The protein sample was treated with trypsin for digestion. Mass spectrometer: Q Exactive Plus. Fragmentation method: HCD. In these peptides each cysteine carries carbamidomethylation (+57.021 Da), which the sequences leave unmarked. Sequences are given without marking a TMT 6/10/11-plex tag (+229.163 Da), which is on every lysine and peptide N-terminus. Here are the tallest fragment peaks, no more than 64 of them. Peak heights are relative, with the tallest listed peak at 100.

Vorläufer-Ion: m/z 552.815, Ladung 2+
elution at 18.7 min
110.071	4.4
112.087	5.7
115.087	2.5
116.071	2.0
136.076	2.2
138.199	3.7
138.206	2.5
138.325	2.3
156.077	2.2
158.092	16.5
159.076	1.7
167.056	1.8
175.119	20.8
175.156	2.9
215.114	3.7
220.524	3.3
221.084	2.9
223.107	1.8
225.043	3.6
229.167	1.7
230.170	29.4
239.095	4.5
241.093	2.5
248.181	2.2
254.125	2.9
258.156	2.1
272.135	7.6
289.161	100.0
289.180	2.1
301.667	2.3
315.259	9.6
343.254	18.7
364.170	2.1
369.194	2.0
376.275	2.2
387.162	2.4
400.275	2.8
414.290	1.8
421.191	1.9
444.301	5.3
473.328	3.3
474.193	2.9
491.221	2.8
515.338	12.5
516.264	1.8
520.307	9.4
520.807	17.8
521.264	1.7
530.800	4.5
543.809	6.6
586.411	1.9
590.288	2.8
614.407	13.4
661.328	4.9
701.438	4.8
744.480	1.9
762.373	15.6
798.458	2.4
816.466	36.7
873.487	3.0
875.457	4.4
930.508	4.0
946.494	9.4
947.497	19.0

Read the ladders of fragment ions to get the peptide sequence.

With a charge of 2+, the precursor at m/z 552.815 amounts to 1103.615 Da as a neutral molecule.

y series from the C-terminal end, starting value H2O + H+ (19.018):
y1 175.119: +156.101 = R
y(n) 289.161: +114.042 = a gap consistent with N, or G + G
y(n) 491.221: +202.060 = a gap that could be A + M, or D + S
y(n) 590.288: +99.067 = V
y(n) 661.328: +71.040 = A
y(n) 762.373: +101.045 = T
The gap from the last y ion to the whole peptide (MH+) is 342.25, which corresponds to L/I with the terminal +229.16

b series, read from the N-terminus, starting from a proton (1.007):
b1 343.254: +342.247 = L/I with the terminal +229.16
b2 444.301: +101.047 = T
b3 515.338: +71.037 = A
b4 614.407: +99.069 = V
b5 701.438: +87.031 = S
b6 816.466: +115.028 = D
b7 873.487: +57.021 = G
b8 930.508: +57.021 = G
From the last b ion to the whole peptide (MH+ - H2O): 156.10 = R

The assignment is LTAVSDGGR, and calculation gives its mass as 1103.614 Da. The ladders do not distinguish L from I.

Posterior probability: 0.99
Peaks accounted for: R-NH3 immonium (112.09), y_1-NH3 (158.09), y_1 (175.12), y_2-NH3 (215.11), cleaved tag (230.17), y_3-NH3 (272.14), y_3 (289.16), a_1 (315.26), b_1 (343.25), y_4-NH3 (387.16), b_2 (444.30), y_5-NH3 (474.19), y_5 (491.22), b_3 (515.34), precursor-H2O²⁺ (543.81), a_4 (586.41), y_6 (590.29), b_4 (614.41), y_7 (661.33), b_5 (701.44), y_8 (762.37), b_6-H2O (798.46), b_6 (816.47), b_7 (873.49), b_8 (930.51)